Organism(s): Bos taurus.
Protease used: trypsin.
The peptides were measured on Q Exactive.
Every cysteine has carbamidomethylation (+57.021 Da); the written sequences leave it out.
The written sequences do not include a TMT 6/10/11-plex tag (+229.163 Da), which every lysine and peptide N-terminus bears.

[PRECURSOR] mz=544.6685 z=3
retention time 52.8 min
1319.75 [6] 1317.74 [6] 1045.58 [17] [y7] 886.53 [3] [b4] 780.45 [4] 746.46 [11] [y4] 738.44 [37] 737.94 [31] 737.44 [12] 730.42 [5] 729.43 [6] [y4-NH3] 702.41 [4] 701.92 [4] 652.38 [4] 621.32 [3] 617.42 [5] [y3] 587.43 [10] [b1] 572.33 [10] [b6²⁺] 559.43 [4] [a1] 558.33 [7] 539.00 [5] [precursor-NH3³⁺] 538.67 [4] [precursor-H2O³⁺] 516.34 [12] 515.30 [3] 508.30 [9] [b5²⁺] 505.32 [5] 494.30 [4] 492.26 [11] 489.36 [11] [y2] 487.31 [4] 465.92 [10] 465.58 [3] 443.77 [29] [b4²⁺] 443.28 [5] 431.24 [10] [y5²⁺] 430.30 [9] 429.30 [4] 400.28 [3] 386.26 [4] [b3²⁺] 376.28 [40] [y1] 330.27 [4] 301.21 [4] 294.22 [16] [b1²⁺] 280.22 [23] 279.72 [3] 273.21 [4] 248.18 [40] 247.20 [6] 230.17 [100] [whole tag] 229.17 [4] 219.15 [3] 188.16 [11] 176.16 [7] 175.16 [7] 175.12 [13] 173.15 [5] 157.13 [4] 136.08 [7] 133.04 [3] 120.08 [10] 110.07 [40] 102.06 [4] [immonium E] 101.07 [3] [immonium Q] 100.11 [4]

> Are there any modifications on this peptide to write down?
None to report.

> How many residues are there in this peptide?
Number of residues: 8.

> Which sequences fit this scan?
KPSDEQLK [99%]

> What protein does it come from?
IGK protein (IGK, Q05B55), residues 144 to 151.

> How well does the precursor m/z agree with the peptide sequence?
Theory gives m/z 544.6694; the error is then -1.6 ppm.

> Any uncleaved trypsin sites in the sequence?
Zero.

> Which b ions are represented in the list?
b1, b3, b4, b5 and b6.